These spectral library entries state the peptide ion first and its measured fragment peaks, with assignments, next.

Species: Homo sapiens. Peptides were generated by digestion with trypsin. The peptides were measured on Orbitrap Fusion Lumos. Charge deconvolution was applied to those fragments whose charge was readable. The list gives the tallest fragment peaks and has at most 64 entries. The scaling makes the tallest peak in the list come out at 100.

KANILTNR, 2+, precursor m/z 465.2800
129.102	31	?
130.086	4	?
136.075	1	?
147.113	6	?
169.096	2	?
175.119	3	y1
183.112	2	b2-NH3
195.076	4	?
200.139	3	b2
213.086	5	?
218.149	7	?
241.082	10	?
297.156	1	b3-NH3
320.892	1	?
335.115	1	?
336.653	10	?
343.679	1	?
349.189	4	?
350.876	2	?
368.650	1	?
370.123	4	?
390.209	5	y3
399.272	1	?
401.174	1	?
410.842	17	?
415.200	6	?
428.852	55	?
446.827	2	?
446.863	17	?
456.275	3	prec-H2O^2
456.690	11	?
459.255	4	?
503.292	16	y4
543.261	1	?
544.207	2	?
561.269	4	?
616.374	6	y5
632.836	2	?
637.246	4	?
646.338	3	?
654.289	1	?
672.301	3	?
686.356	3	?
690.313	7	?
730.419	32	y6
757.370	3	?
774.399	1	?
782.376	1	?
784.278	1	?
801.457	40	y7
802.288	3	?
912.524	16	?
929.551	100	prec
1153.631	6	?
Estimated confidence: almost certain, 99%

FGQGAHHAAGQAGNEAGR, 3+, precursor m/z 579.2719
110.071	5	imm. H
120.081	29	imm. F
129.102	4	?
175.119	4	y1
177.102	4	a2
186.087	3	int(GQ)
205.097	8	b2
266.124	3	int(GAH)
303.177	8	y3
333.155	4	b3
341.145	3	?
355.069	3	?
432.220	5	y4
476.233	18	?
493.732	3	?
505.239	4	?
523.236	3	b11-NH3^2
524.575	3	?
546.262	9	y5
569.771	10	y12^2
573.269	4	prec-H2O^3
576.310	13	?
581.219	9	?
598.272	3	b6
603.284	49	y6
675.323	10	?
730.339	4	?
757.356	4	y16-H2O^2
778.374	7	a8
784.369	3	y8-H2O
802.376	6	y8
806.369	12	b8
816.382	12	?
841.372	4	?
842.379	4	y9-NH3
849.410	4	a9
859.399	28	y9
877.406	14	b9
927.533	4	?
929.432	3	?
930.437	23	y10
934.427	18	b10
1001.473	18	y11
1034.490	11	a11
1062.485	37	b11
1133.524	10	b12
1138.532	9	y12
1139.492	20	?
1190.542	3	b13
1275.592	12	y13
1346.630	42	y14
1386.624	7	y15-NH3
1403.650	48	y15
1433.626	4	b15
1497.664	7	?
1514.684	26	y16-NH3
1531.706	8	y16
1569.708	4	?
1571.704	16	y17-NH3
1588.729	67	y17
1701.749	5	?
1718.775	19	?
1734.838	100	?
1736.797	25	?
Estimated confidence: almost certain, 99%